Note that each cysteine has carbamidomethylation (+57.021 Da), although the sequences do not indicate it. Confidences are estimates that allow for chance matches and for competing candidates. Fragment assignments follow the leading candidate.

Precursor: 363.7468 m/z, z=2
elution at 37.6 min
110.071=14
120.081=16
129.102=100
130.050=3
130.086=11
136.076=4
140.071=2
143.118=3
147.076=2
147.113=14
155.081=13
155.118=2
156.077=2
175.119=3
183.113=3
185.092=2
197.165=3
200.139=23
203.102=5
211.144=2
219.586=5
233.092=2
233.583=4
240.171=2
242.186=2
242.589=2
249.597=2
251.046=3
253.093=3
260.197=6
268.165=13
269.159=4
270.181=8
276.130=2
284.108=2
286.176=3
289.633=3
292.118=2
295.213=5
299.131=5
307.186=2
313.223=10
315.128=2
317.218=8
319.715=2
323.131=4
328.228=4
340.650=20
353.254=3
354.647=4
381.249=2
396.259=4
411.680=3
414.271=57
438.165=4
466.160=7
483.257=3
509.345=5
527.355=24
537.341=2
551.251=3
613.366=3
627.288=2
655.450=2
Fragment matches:
147.113 y1
260.197 y2
317.218 y3
414.271 y4
527.355 y5
655.450 y6
328.228 y6^2
200.139 b2
313.223 b3
129.102 y1-H2O
130.086 y1-NH3
242.186 y2-H2O
396.259 y4-H2O
319.715 y6-NH3^2
183.113 b2-NH3
295.213 b3-H2O
268.165 int(IPG)
381.249 int(IPGL)
Best hit: AKIPGLK (prob. 99%)
Mods: none
Molecular formula: C34H63N9O8
Matched intensity: 60%
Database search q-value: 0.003
Protein match: Reticulon (RTN4, A0AAA9T0I6)
Location: 1040-1046
Species: Bos taurus
Precursor neutral mass: 725.479 Da
Cleavage: one end was not made by the enzyme

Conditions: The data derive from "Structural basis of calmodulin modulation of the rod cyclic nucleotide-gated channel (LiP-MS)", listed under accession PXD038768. The sample under study is from Bos taurus. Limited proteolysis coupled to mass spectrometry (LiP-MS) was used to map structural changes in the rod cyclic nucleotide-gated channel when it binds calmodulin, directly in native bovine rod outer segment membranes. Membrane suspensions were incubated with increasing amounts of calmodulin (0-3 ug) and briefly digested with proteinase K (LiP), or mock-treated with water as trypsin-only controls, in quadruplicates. The peptides come from proteins digested with trypsin. Fragment spectra were generated by HCD and measured on Orbitrap Exploris 480.